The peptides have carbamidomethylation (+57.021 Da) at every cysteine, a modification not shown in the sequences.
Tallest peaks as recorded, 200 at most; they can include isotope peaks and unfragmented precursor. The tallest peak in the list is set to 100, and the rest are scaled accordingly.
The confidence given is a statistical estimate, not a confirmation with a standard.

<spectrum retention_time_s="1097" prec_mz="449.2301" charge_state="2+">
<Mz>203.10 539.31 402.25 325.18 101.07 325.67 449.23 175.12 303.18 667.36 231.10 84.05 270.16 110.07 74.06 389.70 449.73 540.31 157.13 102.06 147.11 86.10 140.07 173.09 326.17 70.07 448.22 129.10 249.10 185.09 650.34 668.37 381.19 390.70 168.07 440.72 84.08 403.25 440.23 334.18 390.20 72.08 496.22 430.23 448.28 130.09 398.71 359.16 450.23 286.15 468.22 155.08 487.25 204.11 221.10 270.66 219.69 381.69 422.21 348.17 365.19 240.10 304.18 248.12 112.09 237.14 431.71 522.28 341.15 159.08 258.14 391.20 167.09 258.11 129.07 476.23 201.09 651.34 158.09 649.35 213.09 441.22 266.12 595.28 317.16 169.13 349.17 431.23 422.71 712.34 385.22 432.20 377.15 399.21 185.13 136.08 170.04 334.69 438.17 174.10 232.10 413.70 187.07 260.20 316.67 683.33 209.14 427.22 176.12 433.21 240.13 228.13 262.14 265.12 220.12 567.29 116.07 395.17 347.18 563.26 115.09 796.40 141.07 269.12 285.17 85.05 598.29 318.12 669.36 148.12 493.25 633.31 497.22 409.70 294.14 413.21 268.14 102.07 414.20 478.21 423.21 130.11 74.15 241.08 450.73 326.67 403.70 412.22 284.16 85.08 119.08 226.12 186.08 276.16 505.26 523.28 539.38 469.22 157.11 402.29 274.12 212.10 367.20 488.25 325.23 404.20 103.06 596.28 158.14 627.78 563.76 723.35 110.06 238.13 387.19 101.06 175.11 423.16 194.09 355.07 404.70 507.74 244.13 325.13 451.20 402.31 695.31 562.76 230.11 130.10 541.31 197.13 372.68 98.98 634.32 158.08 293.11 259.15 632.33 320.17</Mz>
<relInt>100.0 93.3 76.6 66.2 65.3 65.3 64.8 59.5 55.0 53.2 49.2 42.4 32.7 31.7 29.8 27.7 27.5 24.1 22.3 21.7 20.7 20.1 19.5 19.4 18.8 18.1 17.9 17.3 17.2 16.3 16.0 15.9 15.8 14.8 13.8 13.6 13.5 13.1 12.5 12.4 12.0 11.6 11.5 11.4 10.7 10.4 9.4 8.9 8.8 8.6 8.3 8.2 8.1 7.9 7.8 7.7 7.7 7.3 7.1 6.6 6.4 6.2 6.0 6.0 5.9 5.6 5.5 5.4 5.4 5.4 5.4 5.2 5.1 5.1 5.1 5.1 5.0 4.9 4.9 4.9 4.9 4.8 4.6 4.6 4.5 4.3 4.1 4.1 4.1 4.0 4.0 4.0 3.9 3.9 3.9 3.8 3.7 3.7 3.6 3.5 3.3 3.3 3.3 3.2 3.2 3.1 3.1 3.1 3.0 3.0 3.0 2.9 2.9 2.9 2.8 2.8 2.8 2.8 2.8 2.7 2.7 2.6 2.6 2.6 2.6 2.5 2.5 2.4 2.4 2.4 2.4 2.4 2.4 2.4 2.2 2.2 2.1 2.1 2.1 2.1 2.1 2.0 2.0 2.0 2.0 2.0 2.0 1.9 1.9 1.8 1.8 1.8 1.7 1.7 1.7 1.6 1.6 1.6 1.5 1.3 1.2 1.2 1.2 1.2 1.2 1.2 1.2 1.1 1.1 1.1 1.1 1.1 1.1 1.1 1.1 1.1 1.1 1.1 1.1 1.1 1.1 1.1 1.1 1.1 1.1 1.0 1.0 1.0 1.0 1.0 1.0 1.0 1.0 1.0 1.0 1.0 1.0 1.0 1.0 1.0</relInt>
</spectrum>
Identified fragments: y1+ +R (175.12); y2+ +Q (303.18); y3+ +V (402.25); y4+ +H (539.31); y4++ (270.16); y5+ +Q (667.36); y5++ (334.18); y6+ +E (796.40); y6++ (398.71); b2+ +TE (231.10); b3+ +Q (359.16); b4+ +H (496.22); b5+ +V (595.28); b6+ +Q (723.35); y1-H2O+ (157.11); y1-NH3+ (158.09); y2-H2O+ (285.17); y2-NH3+ (286.15); y3-NH3+ (385.22); y4-NH3+ (522.28); y5-NH3+ (650.34); y5-NH3++ (325.67); y6-H2O++ (389.70); b2-H2O+ (213.09); b3-H2O+ (341.15); b4-H2O+ (478.21); b4-NH3++ (240.10); a1+ (74.06); a2+ (203.10); a4+ (468.22); a5+ (567.29); precursor-H2O++ (440.23); precursor-NH3++ (440.72); precursor++ (449.23); internal-HV-CO (209.14); internal-VQ (228.13); internal-HV (237.14); internal-QH-CO (238.13); internal-QH (266.12); internal-QHV (365.19); internal-EQH-H2O (377.15); internal-EQH (395.17); internal-QHVQ (493.25); imm(V) (72.08); imm(E-H2O) (84.05); imm(Q) (101.07); imm(E) (102.06); imm(H) (110.07); imm(R-NH3) (112.09); imm(E-H2O) 13C (85.05); imm(Q) 13C (102.07); imm(E) 13C (103.06); y1+ 13C (176.12); a2+ 13C (204.11); b2+ 13C (232.10); y4++ 13C (270.66); y2+ 13C (304.18); y5-NH3++ 13C (326.17); y5-NH3++ 13C2 (326.67); y5++ 13C (334.69); y6-H2O++ 13C (390.20); y6++ 13C (399.21); y3+ 13C (403.25); precursor-NH3++ 13C (441.22); precursor++ 13C (449.73); precursor++ 13C2 (450.23); a4+ 13C (469.22); b4+ 13C (497.22); y4-NH3+ 13C (523.28); y4+ 13C (540.31); y4+ 13C2 (541.31); y5-NH3+ 13C (651.34); y5+ 13C (668.37)
Sequences that fit:
1. TEQHVQR (0.99)
PTMs: none; Elemental formula: C36H60N14O13; Precursor error: -0.9 ppm; Share of listed intensity explained: 66%; Bonds covered: 6 of 6; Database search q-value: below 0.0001; Taxon: Drosophila melanogaster; Observed mass: 896.446 Da

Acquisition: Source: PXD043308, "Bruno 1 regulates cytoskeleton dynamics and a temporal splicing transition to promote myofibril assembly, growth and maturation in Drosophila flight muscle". The sample was obtained from Drosophila melanogaster. Experimental condition: material: flight muscle. The protease here was trypsin. MS/MS on Q Exactive HF, fragmentation by HCD.